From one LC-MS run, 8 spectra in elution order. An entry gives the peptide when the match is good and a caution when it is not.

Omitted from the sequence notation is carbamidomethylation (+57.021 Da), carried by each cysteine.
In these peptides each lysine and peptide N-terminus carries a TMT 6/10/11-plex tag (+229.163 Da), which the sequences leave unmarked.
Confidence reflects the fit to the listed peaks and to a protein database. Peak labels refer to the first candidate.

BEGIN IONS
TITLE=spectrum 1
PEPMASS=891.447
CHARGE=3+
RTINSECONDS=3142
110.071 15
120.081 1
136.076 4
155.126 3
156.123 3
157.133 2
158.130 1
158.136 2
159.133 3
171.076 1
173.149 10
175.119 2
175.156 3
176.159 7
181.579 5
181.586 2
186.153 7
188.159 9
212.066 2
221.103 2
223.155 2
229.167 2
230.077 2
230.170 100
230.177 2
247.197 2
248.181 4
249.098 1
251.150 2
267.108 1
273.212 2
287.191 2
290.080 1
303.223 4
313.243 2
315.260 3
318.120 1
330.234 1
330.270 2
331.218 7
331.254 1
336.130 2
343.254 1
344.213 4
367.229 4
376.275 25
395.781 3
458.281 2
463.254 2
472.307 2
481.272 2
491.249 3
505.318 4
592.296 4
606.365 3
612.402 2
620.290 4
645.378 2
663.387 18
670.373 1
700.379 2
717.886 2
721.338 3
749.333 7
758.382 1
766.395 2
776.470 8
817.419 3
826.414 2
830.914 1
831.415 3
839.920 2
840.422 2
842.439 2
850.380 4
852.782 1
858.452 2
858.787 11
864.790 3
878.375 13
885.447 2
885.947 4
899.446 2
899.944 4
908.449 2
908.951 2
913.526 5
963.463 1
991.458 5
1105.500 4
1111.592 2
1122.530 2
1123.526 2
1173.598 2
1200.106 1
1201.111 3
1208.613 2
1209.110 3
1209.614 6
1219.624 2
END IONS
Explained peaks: cleaved tag at 230.170 | y1+ at 376.275 | y4+ at 663.387 | H immonium at 110.071 | b5+ at 878.375 | prec-H3PO4+++ iso1 at 858.787 | y5+ at 776.470 | b1+ at 331.218 | b4+ at 749.333 | y6+ at 913.526 | b6+ at 991.458 | a1+ at 303.223 | b3+ at 620.290 | y2+ at 505.318 | a5+ at 850.380 | a3+ at 592.296 | b7+ at 1105.500 | b11-H3PO4++ iso1 at 899.944 | b10-H3PO4++ iso1 at 831.415 | a4+ at 721.338 | y3+ at 606.365 | b2+ at 491.249 | a2+ at 463.254 | y8-H3PO4+ at 1111.592 | b11-H3PO4++ at 899.446 | y4-H2O+ at 645.378 | prec-H3PO4+++ at 858.452 | b9-H3PO4++ at 766.395 | b10-H3PO4++ at 830.914 | a6+ at 963.463
Candidates:
#1 TCEEEINKS(ph)EHIGTEK selected as M+1 | 0.99
Mods: phosphorylation on S9
Order taken from the database: K8-E10

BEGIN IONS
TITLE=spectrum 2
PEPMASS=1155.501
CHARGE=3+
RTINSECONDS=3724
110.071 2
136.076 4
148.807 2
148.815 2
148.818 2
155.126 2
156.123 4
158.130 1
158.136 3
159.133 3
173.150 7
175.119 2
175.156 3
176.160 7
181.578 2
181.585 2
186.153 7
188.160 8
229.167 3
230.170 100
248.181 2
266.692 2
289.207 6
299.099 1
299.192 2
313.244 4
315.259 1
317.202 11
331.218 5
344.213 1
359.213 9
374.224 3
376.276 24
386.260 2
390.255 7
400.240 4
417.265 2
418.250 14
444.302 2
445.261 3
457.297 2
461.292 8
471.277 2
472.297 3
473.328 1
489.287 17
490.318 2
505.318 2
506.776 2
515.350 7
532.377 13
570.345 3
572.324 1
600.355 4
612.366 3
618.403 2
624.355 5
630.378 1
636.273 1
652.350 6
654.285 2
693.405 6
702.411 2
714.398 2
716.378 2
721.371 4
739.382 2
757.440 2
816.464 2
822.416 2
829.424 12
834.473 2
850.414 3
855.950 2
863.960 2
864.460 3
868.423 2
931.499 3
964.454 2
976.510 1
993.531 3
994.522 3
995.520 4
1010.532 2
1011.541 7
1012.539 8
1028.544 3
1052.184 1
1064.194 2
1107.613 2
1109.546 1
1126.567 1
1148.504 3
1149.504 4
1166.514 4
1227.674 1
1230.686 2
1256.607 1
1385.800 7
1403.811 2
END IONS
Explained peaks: nothing assigned
Candidates: no confident match

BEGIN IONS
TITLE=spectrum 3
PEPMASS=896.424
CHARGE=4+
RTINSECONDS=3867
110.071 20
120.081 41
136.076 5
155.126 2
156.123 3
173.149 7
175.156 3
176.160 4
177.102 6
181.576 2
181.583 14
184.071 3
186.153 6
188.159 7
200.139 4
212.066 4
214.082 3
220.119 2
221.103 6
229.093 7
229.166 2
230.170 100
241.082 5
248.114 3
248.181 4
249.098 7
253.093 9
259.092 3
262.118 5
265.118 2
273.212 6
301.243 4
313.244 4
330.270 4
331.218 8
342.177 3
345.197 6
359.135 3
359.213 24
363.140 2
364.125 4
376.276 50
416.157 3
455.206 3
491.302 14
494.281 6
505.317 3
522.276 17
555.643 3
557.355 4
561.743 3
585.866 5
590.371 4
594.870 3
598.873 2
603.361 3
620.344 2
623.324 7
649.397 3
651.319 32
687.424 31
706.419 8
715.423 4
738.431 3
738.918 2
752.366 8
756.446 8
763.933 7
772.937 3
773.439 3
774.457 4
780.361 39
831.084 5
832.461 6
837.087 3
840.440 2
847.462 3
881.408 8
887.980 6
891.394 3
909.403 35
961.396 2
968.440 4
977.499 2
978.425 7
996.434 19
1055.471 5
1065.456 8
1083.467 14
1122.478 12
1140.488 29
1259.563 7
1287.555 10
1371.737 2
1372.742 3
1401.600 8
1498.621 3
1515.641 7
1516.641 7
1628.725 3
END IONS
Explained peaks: cleaved tag at 230.170 | y1+ at 376.276 | F immonium at 120.081 | b4+ at 780.361 | b5+ at 909.403 | b3+ at 651.319 | y4+ at 687.424 | b8+ at 1140.488 | b1+ at 359.213 | H immonium at 110.071 | b6+ at 996.434 | b2+ at 522.276 | b7+ at 1083.467 | y2+ at 491.302 | b8-H2O+ at 1122.478 | b9+ at 1287.555 | HD internal at 253.093 | a5+ at 881.408 | a4+ at 752.366 | b7-H2O+ at 1065.456 | y5-H3PO4+ at 756.446 | b10+ at 1401.600 | a1+ at 331.218 | b6-H2O+ at 978.425 | b11+ iso1 at 1516.641 | NN internal at 229.093 | a9+ at 1259.563 | a3+ at 623.324 | b11+ at 1515.641 | a2+ at 494.281 | FN internal at 262.118 | a7+ at 1055.471 | Y immonium at 136.076 | EE-H2O internal at 241.082 | a6+ at 968.440 | y3+ at 590.371 | S(ph)PV internal at 364.125 | y6-H3PO4++ at 557.355 | EE internal at 259.092 | b5-H2O+ at 891.394 | b12+ at 1628.725 | b11-NH3+ at 1498.621 | NNI internal at 342.177
Candidates:
#1 EYEEESSGFNNIQHDNTM(ox)KS(ph)PVDK selected as M+1 | 0.90
#2 EYEEESSGFNNIQHDNT(ph)M(ox)KSPVDK selected as M+1 | 0.05
Mods: oxidation on M18 and phosphorylation on S20
Order taken from the database: Q13-S20

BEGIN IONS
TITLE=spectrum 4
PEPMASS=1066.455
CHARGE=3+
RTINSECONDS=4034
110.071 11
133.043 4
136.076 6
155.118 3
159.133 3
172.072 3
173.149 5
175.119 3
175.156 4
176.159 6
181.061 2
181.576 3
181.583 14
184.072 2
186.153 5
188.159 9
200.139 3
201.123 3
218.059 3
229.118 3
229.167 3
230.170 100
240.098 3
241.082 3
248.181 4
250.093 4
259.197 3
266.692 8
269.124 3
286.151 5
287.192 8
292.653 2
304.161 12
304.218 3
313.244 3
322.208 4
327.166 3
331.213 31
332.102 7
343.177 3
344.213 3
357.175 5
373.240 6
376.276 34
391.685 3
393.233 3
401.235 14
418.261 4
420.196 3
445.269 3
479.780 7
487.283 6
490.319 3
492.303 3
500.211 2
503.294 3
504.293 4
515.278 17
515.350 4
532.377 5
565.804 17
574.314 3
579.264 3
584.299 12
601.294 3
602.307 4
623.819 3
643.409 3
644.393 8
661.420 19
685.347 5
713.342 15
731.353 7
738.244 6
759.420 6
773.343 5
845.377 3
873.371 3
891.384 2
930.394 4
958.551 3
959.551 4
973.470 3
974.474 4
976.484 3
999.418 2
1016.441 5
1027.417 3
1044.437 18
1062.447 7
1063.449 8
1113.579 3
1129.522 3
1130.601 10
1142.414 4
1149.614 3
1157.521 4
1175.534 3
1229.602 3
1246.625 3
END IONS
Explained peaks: cleaved tag at 230.170 | y1+ at 376.276 | y3++ at 331.213 | y3+ at 661.420 | b8-H3PO4+ at 1044.437 | b3+ at 515.278 | y8-H3PO4++ at 565.804 | b5-H3PO4+ at 713.342 | b2+ at 401.235 | b4-H3PO4+ at 584.299 | y8-H3PO4+ at 1130.601 | y2++ at 266.692 | y3-NH3+ at 644.393 | b1+ at 287.192 | CGN internal at 332.102 | y6-H3PO4++ at 479.780 | a2+ at 373.240 | y4-NH3+ at 759.420 | a3+ at 487.283 | y2+ at 532.377 | ER internal at 286.151 | b9-H3PO4+ at 1157.521 | y2-NH3+ at 515.350 | y3-H2O++ at 322.208 | b7-H3PO4+ at 930.394 | C(cam) immonium at 133.043 | y6-H3PO4+ iso1 at 959.551 | b8+ at 1142.414 | y5++ at 445.269 | GN internal at 172.072 | VE-CO internal at 201.123 | y6-H3PO4+ at 958.551 | a1+ at 259.197 | y3-H2O+ at 643.409 | b6-H3PO4+ at 873.371 | VE internal at 229.118 | CG internal at 218.059
Candidates:
#1 GNNS(ph)ECGNIVEEQNN(deam)GDS(ph)LDERK | 0.80

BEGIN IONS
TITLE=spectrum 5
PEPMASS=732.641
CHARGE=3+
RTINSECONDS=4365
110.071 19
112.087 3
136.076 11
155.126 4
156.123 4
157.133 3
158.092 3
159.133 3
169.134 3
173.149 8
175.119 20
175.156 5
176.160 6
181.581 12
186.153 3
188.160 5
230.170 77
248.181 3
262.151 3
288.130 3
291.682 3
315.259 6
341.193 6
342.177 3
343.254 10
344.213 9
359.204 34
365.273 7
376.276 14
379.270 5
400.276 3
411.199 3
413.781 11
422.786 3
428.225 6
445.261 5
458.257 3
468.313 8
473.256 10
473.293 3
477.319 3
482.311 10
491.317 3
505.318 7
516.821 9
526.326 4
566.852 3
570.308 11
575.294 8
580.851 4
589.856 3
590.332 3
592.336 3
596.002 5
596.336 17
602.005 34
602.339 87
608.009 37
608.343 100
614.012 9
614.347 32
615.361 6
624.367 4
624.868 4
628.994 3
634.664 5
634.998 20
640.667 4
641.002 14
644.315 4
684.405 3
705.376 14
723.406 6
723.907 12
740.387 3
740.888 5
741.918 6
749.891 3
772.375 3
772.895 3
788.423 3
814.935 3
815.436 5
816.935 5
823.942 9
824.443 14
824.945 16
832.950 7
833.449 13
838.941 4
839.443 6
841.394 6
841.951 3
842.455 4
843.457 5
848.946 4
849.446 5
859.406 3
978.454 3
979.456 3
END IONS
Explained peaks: nothing assigned
Candidates: no reliable match

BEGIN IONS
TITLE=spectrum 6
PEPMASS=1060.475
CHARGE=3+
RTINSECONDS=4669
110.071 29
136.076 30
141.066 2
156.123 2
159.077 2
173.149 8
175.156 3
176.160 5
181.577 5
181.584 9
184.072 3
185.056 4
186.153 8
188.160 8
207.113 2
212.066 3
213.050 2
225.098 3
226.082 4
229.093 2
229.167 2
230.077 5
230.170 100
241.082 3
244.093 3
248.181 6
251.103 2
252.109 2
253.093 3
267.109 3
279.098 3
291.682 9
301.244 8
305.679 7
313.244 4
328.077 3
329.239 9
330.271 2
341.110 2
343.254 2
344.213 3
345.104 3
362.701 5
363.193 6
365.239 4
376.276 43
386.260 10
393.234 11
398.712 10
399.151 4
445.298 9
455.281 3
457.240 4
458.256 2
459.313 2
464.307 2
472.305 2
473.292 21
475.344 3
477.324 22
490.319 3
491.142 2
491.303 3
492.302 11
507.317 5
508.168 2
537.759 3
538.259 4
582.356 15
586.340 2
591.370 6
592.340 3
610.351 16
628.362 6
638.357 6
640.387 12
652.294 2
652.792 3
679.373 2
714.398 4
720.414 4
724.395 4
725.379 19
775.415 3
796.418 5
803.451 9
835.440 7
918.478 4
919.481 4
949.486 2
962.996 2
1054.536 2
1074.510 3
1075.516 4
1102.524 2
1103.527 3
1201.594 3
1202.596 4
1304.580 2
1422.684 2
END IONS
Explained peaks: cleaved tag at 230.170 | y1+ at 376.276 | Y immonium at 136.076 | H immonium at 110.071 | y2+ at 477.324 | b3+ at 473.292 | b4+ at 610.351 | a4+ at 582.356 | y3+ at 640.387 | b2+ at 386.260 | b1+ at 329.239 | y4+ at 803.451 | a3+ at 445.298 | a1+ at 301.244 | b4++ at 305.679 | b5++ at 362.701 | b5+ at 724.395 | y8-H3PO4+ iso1 at 1202.596 | y5+ iso1 at 919.481 | y5+ at 918.478 | b3-H2O+ at 455.281 | y8-H3PO4+ at 1201.594 | y7-H3PO4+ iso1 at 1103.527 | b4-H2O+ at 592.340 | DND internal at 345.104 | y2-H2O+ at 459.313 | YDND internal at 508.168 | y7-H3PO4+ at 1102.524
Candidates:
#1 VGSHNAYDNDQNNGYVS(ph)DDYYTK selected as M+2 | 0.45
#2 VGSHN(deam)AY(ph)DNDQNNGYVSDDYYTK selected as M+1 | 0.30
#3 VGSHNAY(ph)DNDQNNGYVSDDYYTK selected as M+2 | 0.10

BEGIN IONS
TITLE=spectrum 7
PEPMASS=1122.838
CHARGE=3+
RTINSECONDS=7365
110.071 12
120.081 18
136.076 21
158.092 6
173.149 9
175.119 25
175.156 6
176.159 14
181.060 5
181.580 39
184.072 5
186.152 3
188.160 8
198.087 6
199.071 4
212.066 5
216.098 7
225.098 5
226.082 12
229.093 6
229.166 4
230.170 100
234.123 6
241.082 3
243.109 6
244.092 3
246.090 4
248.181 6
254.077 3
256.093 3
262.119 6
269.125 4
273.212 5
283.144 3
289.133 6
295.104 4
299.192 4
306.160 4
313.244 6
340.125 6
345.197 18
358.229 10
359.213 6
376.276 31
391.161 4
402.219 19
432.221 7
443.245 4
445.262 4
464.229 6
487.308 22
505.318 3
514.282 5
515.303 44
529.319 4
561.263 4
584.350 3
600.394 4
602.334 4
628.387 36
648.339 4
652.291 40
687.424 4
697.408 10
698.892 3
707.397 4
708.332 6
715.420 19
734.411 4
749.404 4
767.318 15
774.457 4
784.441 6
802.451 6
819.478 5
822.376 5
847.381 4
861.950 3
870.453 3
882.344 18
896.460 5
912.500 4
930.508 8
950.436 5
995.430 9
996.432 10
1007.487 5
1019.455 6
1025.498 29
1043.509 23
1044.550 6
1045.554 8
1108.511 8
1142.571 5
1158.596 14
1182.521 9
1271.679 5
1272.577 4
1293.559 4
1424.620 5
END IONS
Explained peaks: cleaved tag at 230.170 | b3+ at 515.303 | y6+ at 652.291 | b4+ at 628.387 | y1+ at 175.119 | a3+ at 487.308 | Y immonium at 136.076 | b5+ at 715.420 | b2+ at 402.219 | y8+ at 882.344 | b1+ at 345.197 | y7+ at 767.318 | b9+ at 1158.596 | y9+ iso1 at 996.432 | b5-H2O+ at 697.408 | y9+ at 995.430 | b7+ at 930.508 | b8+ iso1 at 1045.554 | y10+ at 1108.511 | b6-H2O+ at 784.441 | b6+ at 802.451 | y1-NH3+ at 158.092 | y4+ at 464.229 | b8+ at 1044.550 | y2-NH3+ at 289.133 | b10+ at 1271.679 | b7-H2O+ at 912.500 | a5+ at 687.424 | a6+ at 774.457 | y2+ at 306.160 | a4+ at 600.394 | GMG internal at 246.090
Candidates:
#1 DGILSSQNNLQNNNGS(ph)EYLIDDGMGTMR selected as M+1 | 0.60
#2 DGILSSQNNLQNNNGSEY(ph)LIDDGMGTMR selected as M+1 | 0.35

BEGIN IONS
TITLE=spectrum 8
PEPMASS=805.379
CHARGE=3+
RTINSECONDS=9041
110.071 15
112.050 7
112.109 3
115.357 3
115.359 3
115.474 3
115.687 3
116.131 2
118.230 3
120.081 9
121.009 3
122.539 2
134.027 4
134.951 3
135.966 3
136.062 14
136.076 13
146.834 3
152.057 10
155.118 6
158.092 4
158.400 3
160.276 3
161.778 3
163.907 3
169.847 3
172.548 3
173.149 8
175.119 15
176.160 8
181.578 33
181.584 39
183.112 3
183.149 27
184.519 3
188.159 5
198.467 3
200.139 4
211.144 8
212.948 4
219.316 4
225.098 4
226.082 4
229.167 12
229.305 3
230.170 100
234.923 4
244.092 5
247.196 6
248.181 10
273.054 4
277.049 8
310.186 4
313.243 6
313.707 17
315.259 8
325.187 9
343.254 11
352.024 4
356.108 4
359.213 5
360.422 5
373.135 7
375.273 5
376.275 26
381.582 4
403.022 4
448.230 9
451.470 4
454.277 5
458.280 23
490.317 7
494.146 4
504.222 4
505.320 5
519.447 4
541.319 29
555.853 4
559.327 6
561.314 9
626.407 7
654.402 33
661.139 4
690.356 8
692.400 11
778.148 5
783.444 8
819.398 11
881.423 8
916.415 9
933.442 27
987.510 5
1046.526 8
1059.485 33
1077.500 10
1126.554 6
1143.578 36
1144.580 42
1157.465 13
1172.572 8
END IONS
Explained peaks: cleaved tag at 230.170 | y9+ iso1 at 1144.580 | y9+ at 1143.578 | b4-H3PO4+ at 654.402 | b3-H3PO4+ at 541.319 | y7+ at 933.442 | b2+ at 458.280 | y1+ at 175.119 | y6+ at 819.398 | b1+ at 343.254 | y7-NH3+ at 916.415 | y4+ at 561.314 | PIN internal at 325.187 | y3+ at 448.230 | y5+ at 690.356 | b5-H3PO4+ at 783.444 | y8+ at 1046.526 | a1+ at 315.259 | b5+ at 881.423 | NEE internal at 373.135 | y9-NH3+ at 1126.554 | y1-NH3+ at 158.092
Candidates:
#1 LDT(ph)IECDIPINEELSWR selected as M+2 | 0.90
Mods: phosphorylation on T3
Order taken from the database: T3-E5, C6-I8, S15-W16

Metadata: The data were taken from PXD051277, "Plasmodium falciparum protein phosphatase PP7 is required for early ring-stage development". organism=Plasmodium falciparum 3D7. Conditions of this sample: strain: 3D7 DiCre PP7-HA:loxP; material: schizonts (saponin-lysed parasite pellet); medium: RPMI 1640 with Albumax II in human erythrocytes; extract: SMOAC phosphopeptide enrichment, basic reversed-phase fractionation; tmt channels: vehicle (DMSO) vs rapamycin-induced PP7 disruption, 5 each; fraction: fraction 4. The peptides come from proteins digested with trypsin. These are HCD spectra acquired on Orbitrap Eclipse.